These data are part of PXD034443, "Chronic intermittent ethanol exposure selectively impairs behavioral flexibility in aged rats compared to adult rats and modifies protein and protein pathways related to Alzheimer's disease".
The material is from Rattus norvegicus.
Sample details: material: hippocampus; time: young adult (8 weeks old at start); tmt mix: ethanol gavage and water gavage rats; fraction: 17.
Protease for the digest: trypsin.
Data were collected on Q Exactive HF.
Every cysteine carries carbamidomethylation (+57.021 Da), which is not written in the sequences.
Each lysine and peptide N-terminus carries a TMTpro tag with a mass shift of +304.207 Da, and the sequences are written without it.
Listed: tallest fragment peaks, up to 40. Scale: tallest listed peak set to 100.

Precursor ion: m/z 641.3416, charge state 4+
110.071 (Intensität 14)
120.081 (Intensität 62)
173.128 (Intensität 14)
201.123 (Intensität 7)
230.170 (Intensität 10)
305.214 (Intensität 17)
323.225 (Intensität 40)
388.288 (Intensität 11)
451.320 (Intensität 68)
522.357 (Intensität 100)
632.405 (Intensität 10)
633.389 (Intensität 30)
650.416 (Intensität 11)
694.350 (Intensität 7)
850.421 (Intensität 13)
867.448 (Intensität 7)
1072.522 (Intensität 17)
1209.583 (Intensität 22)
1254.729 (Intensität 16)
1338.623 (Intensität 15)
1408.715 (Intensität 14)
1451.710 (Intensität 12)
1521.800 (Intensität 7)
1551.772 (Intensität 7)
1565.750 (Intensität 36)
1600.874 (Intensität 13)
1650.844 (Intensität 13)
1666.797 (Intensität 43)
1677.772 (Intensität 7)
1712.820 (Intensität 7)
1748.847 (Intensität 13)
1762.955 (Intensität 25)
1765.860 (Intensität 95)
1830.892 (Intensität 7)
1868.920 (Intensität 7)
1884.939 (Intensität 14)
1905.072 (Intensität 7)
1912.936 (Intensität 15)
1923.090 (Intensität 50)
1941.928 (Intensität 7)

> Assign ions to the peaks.
522.357 is y2 | 1765.860 is b13 | 451.320 is y1 | 120.081 is imm. F | 633.389 is y3-NH3 | 305.214 is whole tag | 1912.936 is b14 | 1408.715 is b10 | 110.071 is imm. H | 1884.939 is a14 | 1748.847 is b13-NH3 | 1650.844 is b12 | 650.416 is y3 | 632.405 is y3-H2O | 1830.892 is y13 | 1521.800 is b11

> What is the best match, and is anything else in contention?
VTNIEHHSGELEDFQAK
Reliability: 99%